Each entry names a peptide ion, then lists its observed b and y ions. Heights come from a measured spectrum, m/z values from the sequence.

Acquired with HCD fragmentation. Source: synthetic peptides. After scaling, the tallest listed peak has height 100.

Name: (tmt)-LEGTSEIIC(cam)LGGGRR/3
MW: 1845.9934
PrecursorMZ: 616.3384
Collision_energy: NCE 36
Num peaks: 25
175.119 20 y1
251.646 3 y5++
308.188 5 y6++
343.254 6 b1
388.203 9 y7++
444.745 7 y8++
472.297 7 b2
501.287 11 y9++
502.284 17 y5
529.318 3 b3
609.325 1 y11++
615.369 8 y6
630.366 10 b4
659.848 1 y12++
688.359 9 y13++
717.398 12 b5
752.880 8 y14++
775.399 15 y7
836.948 11 b14++
846.441 100 b6
888.483 6 y8
959.525 34 b7
1001.567 1 y9
1072.609 10 b8
1232.639 2 b9

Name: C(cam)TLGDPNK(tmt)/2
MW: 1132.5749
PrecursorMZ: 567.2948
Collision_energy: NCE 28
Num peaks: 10
262.086 29 b2
351.703 6 y4++
375.170 16 b3
376.276 8 y1
436.756 5 y6++
547.218 32 b5
587.371 100 y3
702.398 9 y4
759.420 36 y5
872.504 19 y6

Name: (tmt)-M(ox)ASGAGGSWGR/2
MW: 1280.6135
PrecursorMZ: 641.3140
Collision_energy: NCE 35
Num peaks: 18
175.119 65 y1
232.140 11 y2
377.206 44 b1
418.220 11 y3
448.243 14 b2
505.252 6 y4
535.275 13 b3
562.273 11 y5
592.296 11 b4
619.295 26 y6
663.333 17 b5
690.332 12 y7
747.353 55 y8
777.376 16 b7
834.385 68 y9
864.408 35 b8
905.422 100 y10
1050.488 9 b9